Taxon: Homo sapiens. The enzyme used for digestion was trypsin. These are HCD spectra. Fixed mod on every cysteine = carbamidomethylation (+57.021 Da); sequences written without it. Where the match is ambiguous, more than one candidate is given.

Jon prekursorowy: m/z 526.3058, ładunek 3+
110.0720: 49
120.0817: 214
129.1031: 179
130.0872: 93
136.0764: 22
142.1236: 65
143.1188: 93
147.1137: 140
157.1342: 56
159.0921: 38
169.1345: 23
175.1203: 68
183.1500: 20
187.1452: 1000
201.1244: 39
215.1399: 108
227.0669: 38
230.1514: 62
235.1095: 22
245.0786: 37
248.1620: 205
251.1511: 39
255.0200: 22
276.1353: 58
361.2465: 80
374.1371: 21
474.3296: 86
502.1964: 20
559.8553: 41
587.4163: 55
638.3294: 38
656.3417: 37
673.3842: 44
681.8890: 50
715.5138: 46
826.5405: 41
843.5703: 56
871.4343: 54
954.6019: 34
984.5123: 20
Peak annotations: y1 at 147.1137 | y2 at 248.1620 | y3 at 361.2465 | y4 at 474.3296 | y5 at 587.4163 | y6 at 715.5138 | y7 at 843.5703 | y9^2 at 559.8553 | y11^2 at 681.8890 | b2 at 215.1399 | y1-18 at 129.1031 | y1-17 at 130.0872 | y2-18 at 230.1514 | y7-17 at 826.5405 | y8-17 at 954.6019 | a2 at 187.1452 | int ED-18 at 227.0669 | int ED at 245.0786 | int FQ at 276.1353 | Imm-F at 120.0817
Best hit: TIEDFQQKILLTK
Reliability: secure, 99%
Modified residues: none | Intensity explained: 77% | Backbone bonds with an ion: 9 of 12 | Taxon: Homo sapiens | Precursor neutral mass: 1575.896 Da | Residues the ladder does not order: T1-I2, E3-D4, F5-Q6